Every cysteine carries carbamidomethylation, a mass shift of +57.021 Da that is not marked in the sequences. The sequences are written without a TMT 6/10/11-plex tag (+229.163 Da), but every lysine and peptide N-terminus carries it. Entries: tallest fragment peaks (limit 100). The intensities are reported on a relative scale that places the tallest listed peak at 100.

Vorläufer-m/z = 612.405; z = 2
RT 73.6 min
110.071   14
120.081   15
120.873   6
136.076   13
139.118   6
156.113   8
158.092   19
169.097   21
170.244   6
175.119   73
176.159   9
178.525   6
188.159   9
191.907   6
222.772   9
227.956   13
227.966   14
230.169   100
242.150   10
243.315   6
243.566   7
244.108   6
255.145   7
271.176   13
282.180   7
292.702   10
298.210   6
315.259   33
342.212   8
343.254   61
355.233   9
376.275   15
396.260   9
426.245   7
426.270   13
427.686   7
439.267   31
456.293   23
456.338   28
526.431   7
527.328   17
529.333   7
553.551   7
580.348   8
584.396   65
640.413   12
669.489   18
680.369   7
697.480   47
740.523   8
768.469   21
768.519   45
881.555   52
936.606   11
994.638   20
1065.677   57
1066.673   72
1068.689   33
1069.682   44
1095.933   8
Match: LIQLAPALR
How sure: 99%
Molecular formula: C54[13C]4H103N14[15N]O13; Bonds covered: 7 of 8; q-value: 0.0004; From protein: Superoxide dismutase [Mn], mitochondrial (Sod2, Q00637); Location: 74-82; Measured neutral mass: 1222.795 Da
Fragment matches:
mz,ion
175.119,y1
456.293,y4
527.328,y5
640.413,y6
768.469,y7
881.555,y8
343.254,b1
456.338,b2
584.396,b3
697.480,b4
768.519,b5
936.606,b7
158.092,y1-NH3
271.176,y2-NH3
342.212,y3-NH3
439.267,y4-NH3
315.259,a1
669.489,a4
740.523,a5
169.097,int(AP)
242.150,int(IQ)
282.180,int(LAP)
355.233,int(IQL)
426.270,int(IQLA)
230.169,intact tag

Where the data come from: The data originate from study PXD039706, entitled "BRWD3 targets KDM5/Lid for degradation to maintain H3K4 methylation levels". The biological source of the sample is Drosophila melanogaster. Sample conditions: material: embryos; time: 18-24 h after egg laying; extract: anti-HA immunoprecipitation; mixed conditions: BRWD3-HA IP and Oregon-R control IP, 3 replicates each. Enzymatic digestion was performed using trypsin. Acquired on Orbitrap Fusion with HCD.